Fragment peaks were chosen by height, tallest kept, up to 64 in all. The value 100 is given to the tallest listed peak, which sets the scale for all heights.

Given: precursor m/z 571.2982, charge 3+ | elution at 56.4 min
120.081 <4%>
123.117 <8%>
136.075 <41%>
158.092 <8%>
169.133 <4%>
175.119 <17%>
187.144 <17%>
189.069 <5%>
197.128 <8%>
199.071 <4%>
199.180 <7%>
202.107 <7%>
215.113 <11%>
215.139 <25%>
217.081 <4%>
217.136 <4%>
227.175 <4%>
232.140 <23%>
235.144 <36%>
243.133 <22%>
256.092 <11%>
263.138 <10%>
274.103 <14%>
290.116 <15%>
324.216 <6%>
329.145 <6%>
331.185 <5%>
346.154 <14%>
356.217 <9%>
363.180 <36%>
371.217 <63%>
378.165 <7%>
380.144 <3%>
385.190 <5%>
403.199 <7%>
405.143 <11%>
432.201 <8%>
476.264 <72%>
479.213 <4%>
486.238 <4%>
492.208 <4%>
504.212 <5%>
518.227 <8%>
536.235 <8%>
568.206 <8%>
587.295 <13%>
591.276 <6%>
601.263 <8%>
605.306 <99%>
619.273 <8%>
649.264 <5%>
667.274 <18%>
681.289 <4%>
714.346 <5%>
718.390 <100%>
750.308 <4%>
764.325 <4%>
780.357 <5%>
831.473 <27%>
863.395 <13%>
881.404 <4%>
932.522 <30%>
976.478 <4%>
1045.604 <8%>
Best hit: VYDTGMITILEIMGR (99%)
Modifications: none
Formula: C75H126N18O23S2
Theoretical neutral mass: 1710.8685 Da
Intensity explained: 82%
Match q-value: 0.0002
Taxon: Acetivibrio thermocellus
Neutral mass: 1710.873 Da
Order not shown by the fragments: V1-Y2
Annotation:
175.119 → y1
232.140 → y2
363.180 → y3
476.264 → y4
605.306 → y5
718.390 → y6
831.473 → y7
932.522 → y8
1045.604 → y9
263.138 → b2
378.165 → b3
479.213 → b4
536.235 → b5
667.274 → b6
780.357 → b7
881.404 → b8
158.092 → y1-NH3
215.113 → y2-NH3
346.154 → y3-NH3
587.295 → y5-H2O
518.227 → b5-H2O
649.264 → b6-H2O
863.395 → b8-H2O
976.478 → b9-H2O
235.144 → a2
187.144 → IT-CO internal
189.069 → GM internal
197.128 → IT-H2O internal
199.071 → DT-H2O internal
199.180 → IL-CO internal
215.139 → IT internal
217.081 → DT internal
227.175 → IL internal
243.133 → LE internal
256.092 → DTG-H2O internal
274.103 → DTG internal
290.116 → TGM internal
356.217 → ILE internal
380.144 → YDT internal
403.199 → TGMI internal
405.143 → DTGM internal
136.075 → Imm-Y

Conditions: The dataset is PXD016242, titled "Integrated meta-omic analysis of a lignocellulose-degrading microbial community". Experimental condition: organism: SEM1b microbial consortium (Ruminiclostridium thermocellum, Coprothermobacter proteolyticus, Methanothermobacter thermautotrophicus and others); material: cells from culture; medium: spruce cellulose medium; time: 18 h. Protease used: trypsin. Acquired on Q Exactive with HCD.